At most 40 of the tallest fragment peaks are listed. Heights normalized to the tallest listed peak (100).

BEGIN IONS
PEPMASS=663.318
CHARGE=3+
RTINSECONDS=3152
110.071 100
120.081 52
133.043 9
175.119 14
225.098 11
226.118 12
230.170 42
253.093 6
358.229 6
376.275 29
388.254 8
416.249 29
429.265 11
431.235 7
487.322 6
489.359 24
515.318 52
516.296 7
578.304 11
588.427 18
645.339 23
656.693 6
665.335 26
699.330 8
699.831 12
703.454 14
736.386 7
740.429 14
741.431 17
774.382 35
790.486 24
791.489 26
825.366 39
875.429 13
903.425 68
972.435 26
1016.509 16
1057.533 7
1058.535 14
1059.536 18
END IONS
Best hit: (tmt)-QASEEELFC(cam)SFQQR - 0.99
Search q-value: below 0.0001
Source protein: Probable imidazolonepropionase (Amdhd1, Q9DBA8)
Protein's organism: Mus musculus
Observed mass: 1986.932 Da
Order taken from the database: none
Annotated peaks: 120.081 imm F | 133.043 imm C(cam) | 175.119 y1 | 230.170 cleaved tag | 358.229 b1 | 429.265 b2 | 431.235 y3 | 516.296 b3 | 578.304 y4 | 645.339 b4 | 665.335 y5 | 774.382 b5 | 825.366 y6 | 875.429 a6 | 903.425 b6 | 972.435 y7 | 1016.509 b7
Probable co-eluting peptide: (tmt)-WVPQMADHSDVLK(tmt)/3 at m/z 662.03, with 376.275 y1 | 489.359 y2 | 515.318 b2 | 588.427 y3 | 703.454 y4 | 740.429 b4 | 790.486 y5 | 1057.533 b7

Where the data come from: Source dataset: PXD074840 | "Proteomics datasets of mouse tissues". The sample under study is from Mus musculus. Recorded for this sample: strain: C57BL/6N; sex: male and female mixed in TMT set. Peptides were produced with trypsin as the protease. MS/MS on Orbitrap Exploris 240, fragmentation by HCD.